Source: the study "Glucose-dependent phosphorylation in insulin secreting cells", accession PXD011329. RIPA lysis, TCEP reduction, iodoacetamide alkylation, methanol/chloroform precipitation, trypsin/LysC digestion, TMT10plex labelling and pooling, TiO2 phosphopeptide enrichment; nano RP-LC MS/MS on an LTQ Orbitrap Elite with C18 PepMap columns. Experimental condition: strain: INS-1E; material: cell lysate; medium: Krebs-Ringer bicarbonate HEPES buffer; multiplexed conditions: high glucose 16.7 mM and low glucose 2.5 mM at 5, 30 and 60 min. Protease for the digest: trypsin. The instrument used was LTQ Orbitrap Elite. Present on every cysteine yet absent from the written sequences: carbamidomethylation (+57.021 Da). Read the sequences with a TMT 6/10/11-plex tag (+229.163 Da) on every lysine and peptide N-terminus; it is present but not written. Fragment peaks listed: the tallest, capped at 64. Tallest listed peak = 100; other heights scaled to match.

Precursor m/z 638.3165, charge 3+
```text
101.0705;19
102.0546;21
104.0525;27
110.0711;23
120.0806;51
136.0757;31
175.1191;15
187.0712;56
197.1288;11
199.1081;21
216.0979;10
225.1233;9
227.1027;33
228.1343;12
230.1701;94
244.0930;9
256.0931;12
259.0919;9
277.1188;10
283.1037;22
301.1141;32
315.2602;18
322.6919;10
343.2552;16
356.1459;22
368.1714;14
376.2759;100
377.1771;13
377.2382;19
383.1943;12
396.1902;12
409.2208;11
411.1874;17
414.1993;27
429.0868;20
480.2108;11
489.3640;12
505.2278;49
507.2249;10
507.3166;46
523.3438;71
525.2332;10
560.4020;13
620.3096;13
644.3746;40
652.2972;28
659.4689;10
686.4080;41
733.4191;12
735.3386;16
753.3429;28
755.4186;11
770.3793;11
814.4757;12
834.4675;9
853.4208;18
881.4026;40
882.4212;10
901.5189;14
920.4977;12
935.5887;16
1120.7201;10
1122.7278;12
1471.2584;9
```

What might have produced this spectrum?
CDFTQMSQYFK
Estimated probability: 0.99

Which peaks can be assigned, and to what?
* 376.2759 = y1
* 523.3438 = y2
* 686.4080 = y3
* 505.2278 = b2
* 652.2972 = b3
* 753.3429 = b4
* 881.4026 = b5
* 735.3386 = b4-18
* 101.0705 = imm(Q)
* 104.0525 = imm(M)
* 120.0806 = imm(F)
* 136.0757 = imm(Y)
* 230.1701 = tag ion

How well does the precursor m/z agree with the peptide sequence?
Theoretical m/z = 638.3161, thus error = +0.6 ppm.

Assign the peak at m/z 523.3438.
m/z 523.3438 is labelled y2, which refers to the last 2 residues (FK), charge 1+.

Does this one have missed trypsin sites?
None were missed.

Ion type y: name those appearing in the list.
y1, y2 and y3.